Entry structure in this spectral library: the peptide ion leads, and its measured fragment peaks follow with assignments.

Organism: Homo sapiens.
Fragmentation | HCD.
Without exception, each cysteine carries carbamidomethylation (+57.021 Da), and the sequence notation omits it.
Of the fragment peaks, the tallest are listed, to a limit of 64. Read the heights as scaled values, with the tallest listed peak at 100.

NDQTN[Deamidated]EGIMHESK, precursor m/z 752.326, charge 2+
101.07=90 [imm Q]
129.10=36 [y1-H2O]
147.11=20 [y1]
184.07=24
230.08=100 [b2]
234.15=77 [y2]
247.10=33
268.55=18
358.14=59 [b3]
481.44=20
500.24=38 [y4]
524.74=19
620.27=30
620.38=19
629.28=37 [y11-NH3++]
629.78=43
631.28=38 [y5]
638.78=23
744.32=27
801.39=91 [y7]
1045.45=77 [y9]
1046.46=72
1047.45=27
1146.51=66 [y10]
1147.50=94
Match probability: 99%

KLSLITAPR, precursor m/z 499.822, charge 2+
110.07=2
120.08=1
129.10=86
130.09=1
136.08=1
147.11=2
157.13=2
171.11=3
173.13=2 [LS-CO internal]
175.12=5 [y1]
183.15=1
187.14=4 [IT-CO internal]
197.13=2 [IT-H2O internal]
197.17=13
201.12=2 [LS internal]
214.19=1 [a2]
215.14=3 [IT internal]
224.18=5 [b2-H2O]
225.16=6 [b2-NH3]
242.19=15 [b2]
251.15=1
255.15=5 [y2-NH3]
272.17=5 [y2]
296.20=1 [LSL-H2O internal]
312.19=2 [b3-NH3]
314.21=1 [LSL internal]
326.18=2 [y3-NH3]
329.22=3 [b3]
338.18=1
343.21=7 [y3]
368.16=2
414.31=2 [a4]
424.29=1 [b4-H2O]
425.28=3 [b4-NH3]
429.28=3
442.30=5 [b4]
444.26=32 [y4]
477.24=3
481.81=2
482.30=2
490.82=6 [p-H2O++]
491.31=7 [p-NH3++]
527.39=3 [a5]
542.37=2
552.33=1
553.32=3
555.39=6 [b5]
557.34=28 [y5]
565.31=3
576.31=1
670.42=15 [y6]
678.40=1
727.47=2 [b7]
739.45=4 [y7-H2O]
757.46=100 [y7]
772.39=3
783.46=3
815.42=2
852.53=2 [y8-H2O]
870.54=46 [y8]
880.53=3
Match probability: 99%

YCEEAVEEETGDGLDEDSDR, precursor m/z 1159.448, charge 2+
102.06=8 [imm E]
126.55=4
133.04=14 [imm C(cam)]
136.08=50 [imm Y]
166.81=6
175.12=49 [y1]
181.10=51
188.18=4
199.07=7
207.11=11
233.09=18
241.08=7 [EE-H2O internal]
259.09=15 [EE internal]
262.08=5 [CE-CO internal]
262.56=5
290.08=22 [CE internal]
296.11=10 [a2]
300.16=5 [EAV internal]
307.08=9
312.12=9 [EEA-H2O internal]
324.10=55 [b2]
330.13=27 [EEA internal]
362.13=20
377.18=54 [y3]
401.11=5 [CEE-H2O internal]
419.12=39 [CEE internal]
424.44=4
429.09=13
429.20=10 [EEAV internal]
453.14=30 [b3]
471.17=4
472.15=6
490.16=37 [CEEA internal]
492.20=15 [y4]
537.16=5
570.12=4
582.19=20 [b4]
601.16=4
603.24=7 [y5-H2O]
608.20=7
621.25=51 [y5]
625.23=9 [a5]
635.22=6 [b5-H2O]
636.52=5
653.22=23 [b5]
736.28=17 [y6]
752.29=5 [b6]
782.27=4
906.38=100 [y8]
909.32=4
1021.41=10 [y9]
1061.36=4
1078.43=33 [y10]
1179.48=29 [y11]
1193.28=5
1308.52=16 [y12]
1419.55=6 [y13-H2O]
1437.56=21 [y13]
1566.60=30 [y14]
1647.44=4
1665.68=15 [y15]
1674.26=4
1736.69=11
1985.20=4
Match probability: 99%

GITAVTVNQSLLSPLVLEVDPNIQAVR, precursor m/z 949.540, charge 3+
197.13=4 [IT-H2O internal]
201.12=12 [VT internal]
207.03=39
207.05=6
211.14=12 [PL internal]
212.10=4 [PN internal]
213.16=10 [LV internal]
215.14=5 [IT internal]
228.13=4 [NI internal]
229.12=4 [EV internal]
242.15=5 [IQ internal]
243.13=6 [LE internal]
244.09=5
245.13=4
254.15=5 [b3-H2O]
260.19=4
272.16=4 [b3]
284.20=5
288.20=4
310.21=13 [PLV internal]
325.19=13 [b4-H2O]
326.17=5
343.20=10 [b4]
345.22=4 [y3]
385.17=4
442.27=12 [b5]
473.28=6 [y4]
484.24=9
510.33=4
525.30=4 [b6-H2O]
624.37=6 [b7-H2O]
639.36=5
752.45=8
753.44=5
792.41=5
797.46=100 [y7]
878.44=4
905.46=5
912.49=44 [y8]
953.50=4 [b10-H2O]
994.47=13
1011.56=43 [y9]
1066.60=4 [b11-H2O]
1084.60=6 [b11]
1096.55=4
1105.58=4
1140.59=35 [y10]
1154.55=5
1191.55=4
1253.69=28 [y11]
1254.67=17
1266.69=5 [b13-H2O]
1267.70=6 [b13-NH3]
1270.57=4
1300.61=10
1301.64=4
1314.62=5
1352.74=4 [y12]
1413.69=6
1427.65=4
1500.72=4
1562.87=4 [y14]
1563.88=10
1584.79=4
Match probability: 99%

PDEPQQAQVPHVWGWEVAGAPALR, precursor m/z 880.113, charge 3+
110.07=7 [imm H]
115.09=4
118.00=3
120.08=9
124.94=3
129.07=4 [AG internal]
129.10=8
130.09=4
136.08=28
143.12=5
147.11=8
152.37=4
153.31=4
175.12=25 [y1]
185.09=9 [a2]
201.12=6 [EV-CO internal]
207.13=6 [PH-CO internal]
213.09=44 [b2]
226.12=31 [PQ internal]
229.12=8 [EV internal]
235.12=14 [PH internal]
249.16=13
277.16=7
301.19=6
310.18=10
342.13=53 [b3]
354.18=11 [PQQ internal]
386.11=7
405.21=6
456.29=34 [y4]
486.19=8
527.33=10 [y5]
536.25=9
553.35=35
584.35=56 [y6]
629.31=7
649.83=6
652.34=12 [PQQAQV internal]
655.39=51 [y7]
695.30=11 [b6]
743.38=8
754.45=28 [y8]
764.36=8
766.35=8 [b7]
768.43=100
823.43=22 [y15++]
856.43=7
883.50=40 [y9]
919.45=9
990.37=13
993.46=26 [b9]
1059.09=9
1069.58=10 [y10]
1126.60=28 [y11]
1127.59=13
1149.09=25 [y21++]
1312.69=44 [y12]
1411.74=9 [y13]
1499.77=10
1645.90=11
Match probability: 99%

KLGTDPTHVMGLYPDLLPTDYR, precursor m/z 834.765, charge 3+
110.07=14 [imm H]
120.08=50
129.10=49
136.08=55 [imm Y]
143.12=8 [LG-CO internal]
147.11=12
159.09=11
171.11=9 [LG internal]
175.12=12 [y1]
185.13=10
201.12=22
228.13=9
270.18=12
315.17=10
326.17=24 [PDL internal]
338.18=40 [y2]
373.19=9
409.15=11
425.73=11 [b8++]
475.26=11 [b9++]
515.28=10 [b5]
541.31=26
542.30=8
545.28=22 [y9++]
569.29=32 [b11++]
569.79=34 [b11++ M+1]
611.84=24
620.28=8
625.83=40 [b12++]
626.83=9
651.31=63 [y5]
679.38=8
692.33=10
693.37=11
707.36=27 [b13++]
764.39=8 [y6]
773.37=11
781.41=8
806.41=8
825.39=8
839.41=9
850.43=11 [b8]
861.45=8
869.44=9
877.48=25 [y7]
886.46=23
896.44=11
902.07=9
930.45=11
931.48=9
977.94=10
984.47=12
985.54=9
1004.98=12
1040.50=10
1052.52=9
1089.57=100 [y9]
1136.59=10
1137.59=25 [b11]
1209.56=11
1252.65=14
1253.61=11
1413.71=12 [b13]
1422.71=9 [y12]
Match probability: 99%